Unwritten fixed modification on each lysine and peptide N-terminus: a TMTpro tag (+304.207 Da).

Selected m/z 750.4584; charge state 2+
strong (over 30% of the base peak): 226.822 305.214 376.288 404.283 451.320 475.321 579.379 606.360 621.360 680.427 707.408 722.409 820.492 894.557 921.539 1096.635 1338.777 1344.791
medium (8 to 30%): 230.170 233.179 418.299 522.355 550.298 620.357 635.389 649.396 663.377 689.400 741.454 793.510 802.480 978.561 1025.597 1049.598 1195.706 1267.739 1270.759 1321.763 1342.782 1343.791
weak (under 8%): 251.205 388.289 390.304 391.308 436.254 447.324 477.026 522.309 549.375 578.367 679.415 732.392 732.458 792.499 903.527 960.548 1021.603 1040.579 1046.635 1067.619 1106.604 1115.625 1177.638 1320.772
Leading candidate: VAMTLTGAK
Chance of being right: 0.99
Lower-ranked matches: none close
Mods: only the fixed ones
Calculated mass: 1498.9038 Da
Mass error: -1.1 ppm
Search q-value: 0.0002
Neutral mass: 1498.902 Da
Marked peaks:
tag ion 305.214
a1 376.288
b1 404.283
a2 447.324
y1 451.320
b2 475.321
y2 522.355
a3 578.367
y3 579.379
b3 606.360
a4 679.415
y4 680.427
b4-H2O 689.400
b4 707.408
parent-H2O++ 741.454
a5 792.499
y5 793.510
b5-H2O 802.480
b5 820.492
y6 894.557
b6-H2O 903.527
b6 921.539
b7-H2O 960.548
b7 978.561
a8 1021.603
y7 1025.597
b8 1049.598
y8 1096.635

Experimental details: The proteins had been digested by trypsin. What were the spectra measured on? Orbitrap Fusion Lumos.